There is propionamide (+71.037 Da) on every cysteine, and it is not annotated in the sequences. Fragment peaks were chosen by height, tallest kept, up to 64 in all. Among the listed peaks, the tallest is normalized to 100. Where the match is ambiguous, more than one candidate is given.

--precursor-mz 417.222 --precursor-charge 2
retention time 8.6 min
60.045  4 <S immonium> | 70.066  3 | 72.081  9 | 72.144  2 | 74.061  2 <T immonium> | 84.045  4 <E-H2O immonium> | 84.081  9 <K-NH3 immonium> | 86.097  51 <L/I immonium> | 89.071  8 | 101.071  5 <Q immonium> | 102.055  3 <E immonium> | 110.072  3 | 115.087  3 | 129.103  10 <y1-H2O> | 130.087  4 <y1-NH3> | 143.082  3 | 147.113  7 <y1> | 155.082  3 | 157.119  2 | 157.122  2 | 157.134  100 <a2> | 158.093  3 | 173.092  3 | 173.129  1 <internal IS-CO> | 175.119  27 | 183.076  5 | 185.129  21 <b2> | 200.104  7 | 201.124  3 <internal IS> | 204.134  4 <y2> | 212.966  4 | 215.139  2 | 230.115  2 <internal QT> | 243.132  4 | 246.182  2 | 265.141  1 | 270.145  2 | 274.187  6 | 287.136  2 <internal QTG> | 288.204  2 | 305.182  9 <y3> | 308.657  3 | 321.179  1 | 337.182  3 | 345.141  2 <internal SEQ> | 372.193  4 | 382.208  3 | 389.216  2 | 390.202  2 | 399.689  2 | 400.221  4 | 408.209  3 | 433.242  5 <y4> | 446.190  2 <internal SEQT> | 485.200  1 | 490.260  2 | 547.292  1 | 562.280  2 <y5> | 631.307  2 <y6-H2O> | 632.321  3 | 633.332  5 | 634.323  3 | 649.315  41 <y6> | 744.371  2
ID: AISEQTGK
Est. probability: 99%
Alternatives: -
Modified residues: none
Taxon: Bos taurus
Precursor neutral mass: 832.429 Da
Order taken from the database: A1-I2

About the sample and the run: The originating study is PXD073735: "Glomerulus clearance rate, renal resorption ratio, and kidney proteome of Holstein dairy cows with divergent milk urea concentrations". The sample originates from Bos taurus. Sample conditions: strain: German Holstein; material: kidney cortex and medulla; medium: total mixed ration, 15% crude protein. The enzyme used for digestion was trypsin. Acquisition was done on Q Exactive HF.